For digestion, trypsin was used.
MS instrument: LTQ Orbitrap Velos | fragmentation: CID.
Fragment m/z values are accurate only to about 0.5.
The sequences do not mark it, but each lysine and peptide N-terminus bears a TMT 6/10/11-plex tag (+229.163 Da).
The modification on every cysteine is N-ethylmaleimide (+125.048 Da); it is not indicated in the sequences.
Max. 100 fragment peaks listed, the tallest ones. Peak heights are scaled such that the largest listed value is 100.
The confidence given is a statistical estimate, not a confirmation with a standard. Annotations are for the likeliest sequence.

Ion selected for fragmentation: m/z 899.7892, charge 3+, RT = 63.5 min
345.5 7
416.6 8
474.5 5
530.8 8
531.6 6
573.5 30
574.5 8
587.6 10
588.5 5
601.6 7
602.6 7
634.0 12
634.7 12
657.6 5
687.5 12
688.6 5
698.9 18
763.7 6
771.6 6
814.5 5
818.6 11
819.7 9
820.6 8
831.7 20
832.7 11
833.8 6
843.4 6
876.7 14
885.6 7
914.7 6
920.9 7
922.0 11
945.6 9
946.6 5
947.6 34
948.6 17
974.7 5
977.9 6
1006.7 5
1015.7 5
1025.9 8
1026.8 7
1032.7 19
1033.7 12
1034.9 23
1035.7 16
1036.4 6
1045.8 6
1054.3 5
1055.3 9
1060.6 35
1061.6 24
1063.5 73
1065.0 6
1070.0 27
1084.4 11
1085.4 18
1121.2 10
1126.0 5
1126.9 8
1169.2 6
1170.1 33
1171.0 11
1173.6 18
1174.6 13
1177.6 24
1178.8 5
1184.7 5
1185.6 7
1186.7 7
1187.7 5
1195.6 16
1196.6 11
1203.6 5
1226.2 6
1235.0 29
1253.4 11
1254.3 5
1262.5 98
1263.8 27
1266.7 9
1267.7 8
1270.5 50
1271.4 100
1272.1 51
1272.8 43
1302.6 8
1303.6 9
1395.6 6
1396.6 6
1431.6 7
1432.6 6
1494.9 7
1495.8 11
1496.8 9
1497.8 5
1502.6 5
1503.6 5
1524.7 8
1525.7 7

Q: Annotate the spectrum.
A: y(5) 831.7, y(6) 945.6, y(7) 1032.7, y(8) 1195.6, y(9) 1266.7, y(9)(2+) 634.0, y(16)(2+) 1063.5, b(1) 345.5, b(3) 573.5, b(4) 687.5, b(5) 818.6, b(6) 947.6, b(7) 1060.6, b(8) 1173.6, b(8)(2+) 587.6, b(9) 1302.6, b(10) 1431.6, b(18)(2+) 1262.5, y(5)-17 814.5, y(7)-17 1015.7, b(18)-18(2+) 1253.4, b(3) 13C 574.5, b(4) 13C 688.6, y(5) 13C 832.7, y(6) 13C 946.6, b(6) 13C 948.6, y(7) 13C 1033.7, b(7) 13C 1061.6, b(8) 13C 1174.6, y(8) 13C 1196.6, y(9) 13C 1267.7, b(10) 13C 1432.6

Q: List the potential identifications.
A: DLDNMELIEEAYSNPSKDR [99%]

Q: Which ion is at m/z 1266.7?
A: Ion y(9) is the peak at m/z 1266.7: the last 9 residues (AYSNPSKDR), charge 1+.